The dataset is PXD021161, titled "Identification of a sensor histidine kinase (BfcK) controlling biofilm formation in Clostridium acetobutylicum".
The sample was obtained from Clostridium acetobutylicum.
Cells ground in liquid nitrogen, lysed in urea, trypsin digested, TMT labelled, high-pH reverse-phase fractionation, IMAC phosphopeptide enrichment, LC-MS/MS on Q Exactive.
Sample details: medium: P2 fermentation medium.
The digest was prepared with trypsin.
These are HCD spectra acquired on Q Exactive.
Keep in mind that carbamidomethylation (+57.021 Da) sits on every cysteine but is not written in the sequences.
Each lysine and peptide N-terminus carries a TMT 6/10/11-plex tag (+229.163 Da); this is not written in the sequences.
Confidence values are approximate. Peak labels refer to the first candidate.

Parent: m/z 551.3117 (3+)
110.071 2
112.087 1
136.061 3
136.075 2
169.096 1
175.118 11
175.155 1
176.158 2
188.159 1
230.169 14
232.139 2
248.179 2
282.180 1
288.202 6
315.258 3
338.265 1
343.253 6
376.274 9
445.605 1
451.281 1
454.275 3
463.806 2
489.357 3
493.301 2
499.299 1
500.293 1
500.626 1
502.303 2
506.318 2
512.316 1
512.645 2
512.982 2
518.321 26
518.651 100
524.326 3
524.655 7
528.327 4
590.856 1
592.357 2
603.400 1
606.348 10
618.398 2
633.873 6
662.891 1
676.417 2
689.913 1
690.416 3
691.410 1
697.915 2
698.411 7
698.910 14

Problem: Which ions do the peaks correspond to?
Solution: y1 at 175.12; y2 at 288.20; b1 at 343.25; b4(2+) at 463.81; b5(2+) at 528.33; b6(2+) at 592.36; y4-H3PO4 at 499.30; y6-H3PO4(2+) at 493.30; y8-H3PO4(2+) at 606.35; b7-H3PO4(2+) at 633.87; b8-H3PO4(2+) at 690.42; a1 at 315.26; parent-H3PO4(3+) at 518.65; imm. R-NH3 at 112.09; cleaved tag at 230.17

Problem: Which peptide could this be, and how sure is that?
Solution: LPEKEQT(ph)IR - 99%

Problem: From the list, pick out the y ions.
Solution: y1 and y2.